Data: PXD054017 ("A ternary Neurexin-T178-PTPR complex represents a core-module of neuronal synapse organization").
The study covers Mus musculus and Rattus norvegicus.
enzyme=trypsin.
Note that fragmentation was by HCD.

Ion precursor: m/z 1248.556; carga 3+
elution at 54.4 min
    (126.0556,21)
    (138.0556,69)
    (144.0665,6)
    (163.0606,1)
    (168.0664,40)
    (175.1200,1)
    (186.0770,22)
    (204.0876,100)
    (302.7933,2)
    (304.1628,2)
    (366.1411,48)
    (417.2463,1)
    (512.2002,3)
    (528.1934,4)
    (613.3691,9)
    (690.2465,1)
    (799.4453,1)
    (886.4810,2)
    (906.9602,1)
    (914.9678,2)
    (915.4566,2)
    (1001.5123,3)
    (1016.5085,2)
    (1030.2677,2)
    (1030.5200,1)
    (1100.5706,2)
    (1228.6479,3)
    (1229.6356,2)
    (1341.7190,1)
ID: SGGNATLQVDSWPVIER with an N-glycan of about 1915 Da, composition not settled
ID confidence: very likely
Measured neutral mass: 3742.646 Da
Labelled peaks:
138.0556 → oxonium HexNAc fragment
144.0665 → oxonium HexNAc fragment
168.0664 → oxonium HexNAc-2H2O
175.1200 → y1
186.0770 → oxonium HexNAc-H2O
204.0876 → oxonium HexNAc
304.1628 → y2
366.1411 → oxonium HexHexNAc
417.2463 → y3
512.2002 → oxonium HexHexNAcFuc
528.1934 → oxonium Hex2HexNAc
613.3691 → y5
799.4453 → y6
886.4810 → y7
914.9678 → Y0^2
1001.5123 → y8
1016.5085 → Y1^2
1100.5706 → y9
1228.6479 → y10
1341.7190 → y11